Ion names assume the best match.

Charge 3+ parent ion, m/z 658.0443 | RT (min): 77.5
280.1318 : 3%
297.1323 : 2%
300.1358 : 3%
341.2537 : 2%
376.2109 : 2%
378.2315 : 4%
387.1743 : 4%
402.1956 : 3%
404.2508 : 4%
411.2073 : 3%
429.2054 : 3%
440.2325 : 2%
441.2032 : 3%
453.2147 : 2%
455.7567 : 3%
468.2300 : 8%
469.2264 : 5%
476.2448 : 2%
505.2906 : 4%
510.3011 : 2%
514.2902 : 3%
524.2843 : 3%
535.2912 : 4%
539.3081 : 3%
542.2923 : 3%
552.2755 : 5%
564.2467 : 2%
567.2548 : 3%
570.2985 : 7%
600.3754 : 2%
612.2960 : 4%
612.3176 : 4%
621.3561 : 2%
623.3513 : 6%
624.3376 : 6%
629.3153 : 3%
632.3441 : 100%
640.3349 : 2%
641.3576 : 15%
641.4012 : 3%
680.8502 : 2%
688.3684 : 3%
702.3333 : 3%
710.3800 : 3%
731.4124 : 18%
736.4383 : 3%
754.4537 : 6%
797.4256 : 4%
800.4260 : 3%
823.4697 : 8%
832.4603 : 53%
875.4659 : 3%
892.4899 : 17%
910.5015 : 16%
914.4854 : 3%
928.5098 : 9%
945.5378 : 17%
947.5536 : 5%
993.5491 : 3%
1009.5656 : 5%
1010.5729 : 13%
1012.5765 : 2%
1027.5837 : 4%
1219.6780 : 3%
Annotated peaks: {"y4": 404.25, "y5 +M": 535.29, "y6 +P": 632.34, "y7 +V": 731.41, "y8 +T": 832.46, "y9 +I": 945.54, "b6": 641.36, "b7 +L": 754.45, "b9 +SS": 928.51, "b10 +V": 1027.58, "b6-H2O": 623.35, "b6-NH3": 624.34, "b7-H2O": 736.44, "b8-H2O": 823.47, "b9-H2O": 910.50, "b10-H2O": 1009.57, "internal-PMA": 300.14, "internal-NSLS": 402.20}
Matches:
  VILNNSLSSVITVPMASVK, probability 99%
Mods: none
Elemental formula: C87H154N22O27S
Calculated mass: 1971.1074 Da
Error: +1.8 ppm
Bonds covered: 9 of 18
From protein: Membrane fusion protein, multidrug efflux system (SAMN05444388_104358, A0A1M5MYU6)
Measured neutral mass: 1971.111 Da
Order not fixed by the main ion series: V1-S6, A16-K19

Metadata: The sample was prepared from Flavobacterium johnsoniae. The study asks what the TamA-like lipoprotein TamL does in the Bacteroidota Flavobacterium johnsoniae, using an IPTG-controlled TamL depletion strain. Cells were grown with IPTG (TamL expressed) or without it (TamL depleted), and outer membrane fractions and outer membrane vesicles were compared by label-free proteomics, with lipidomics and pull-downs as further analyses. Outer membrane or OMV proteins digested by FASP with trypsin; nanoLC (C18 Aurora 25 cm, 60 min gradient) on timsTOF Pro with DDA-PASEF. Conditions of this sample: medium: CYE medium. The digestion used trypsin. The experiment used timsTOF Pro as its mass spectrometer.